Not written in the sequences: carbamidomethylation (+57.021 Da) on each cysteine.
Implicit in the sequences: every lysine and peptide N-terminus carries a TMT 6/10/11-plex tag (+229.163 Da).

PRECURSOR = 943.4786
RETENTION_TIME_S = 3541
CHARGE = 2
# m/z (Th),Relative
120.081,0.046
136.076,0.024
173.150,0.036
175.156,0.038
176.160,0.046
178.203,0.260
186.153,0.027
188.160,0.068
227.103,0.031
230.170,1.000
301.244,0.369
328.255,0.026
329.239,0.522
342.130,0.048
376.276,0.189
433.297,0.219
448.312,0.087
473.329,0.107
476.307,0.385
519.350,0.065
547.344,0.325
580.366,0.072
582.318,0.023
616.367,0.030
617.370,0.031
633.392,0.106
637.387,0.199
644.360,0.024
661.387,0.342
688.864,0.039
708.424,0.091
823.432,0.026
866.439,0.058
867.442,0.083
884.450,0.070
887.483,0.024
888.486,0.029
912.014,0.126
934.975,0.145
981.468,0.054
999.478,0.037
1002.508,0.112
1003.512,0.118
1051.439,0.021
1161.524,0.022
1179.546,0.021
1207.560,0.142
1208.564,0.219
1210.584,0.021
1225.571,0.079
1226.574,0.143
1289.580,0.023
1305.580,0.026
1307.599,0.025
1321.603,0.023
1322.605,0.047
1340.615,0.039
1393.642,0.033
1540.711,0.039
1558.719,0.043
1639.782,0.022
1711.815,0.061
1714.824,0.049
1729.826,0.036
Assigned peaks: no assignments
Interpretation: none found
Observed mass: 1884.943 Da

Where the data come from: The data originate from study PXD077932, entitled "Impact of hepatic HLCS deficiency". Sample origin: Mus musculus. Protease: trypsin. The measurements used Orbitrap Fusion Lumos as the mass spectrometer and HCD for fragmentation.